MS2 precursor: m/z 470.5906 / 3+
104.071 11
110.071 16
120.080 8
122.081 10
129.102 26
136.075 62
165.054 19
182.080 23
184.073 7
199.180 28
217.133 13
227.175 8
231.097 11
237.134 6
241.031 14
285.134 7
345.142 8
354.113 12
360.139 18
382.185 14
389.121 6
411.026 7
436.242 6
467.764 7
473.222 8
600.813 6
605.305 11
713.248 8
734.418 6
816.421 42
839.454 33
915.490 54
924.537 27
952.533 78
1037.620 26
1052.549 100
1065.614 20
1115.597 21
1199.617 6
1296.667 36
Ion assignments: 182.080 y1; 345.142 y2; 816.421 y6; 915.490 y7; 1052.549 y8; 1199.617 y9; 1296.667 y10; 952.533 b8; 1065.614 b9; 467.764 b8-H2O 2+; 924.537 a8; 1037.620 a9; 237.134 int(HV); 285.134 int(FH); 382.185 int(PFH); 110.071 immonium H; 120.080 immonium F; 136.075 immonium Y
Best candidate: LPFHVTRTLYY 99%
Modified residues: none; Precursor mass error: -0.2 ppm; Intensity explained: 65%; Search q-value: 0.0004; Protein match: P2Y purinoceptor 2 (P2RY2, P41231); Residues: 259-269; Residues whose order the peaks leave open: T6-T8

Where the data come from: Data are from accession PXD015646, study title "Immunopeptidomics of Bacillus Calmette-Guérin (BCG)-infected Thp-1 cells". Recorded for this sample: organism: Homo sapiens infected with Mycobacterium bovis BCG; strain: THP-1; material: macrophage-like cells (PMA-differentiated); treatment: infection with BCG-GFP; extract: HLA class I-bound peptides (W6/32 immunoprecipitation); fraction: pooled odd HPLC fractions. Protease: none. Mass spectrometer: Orbitrap Fusion Lumos.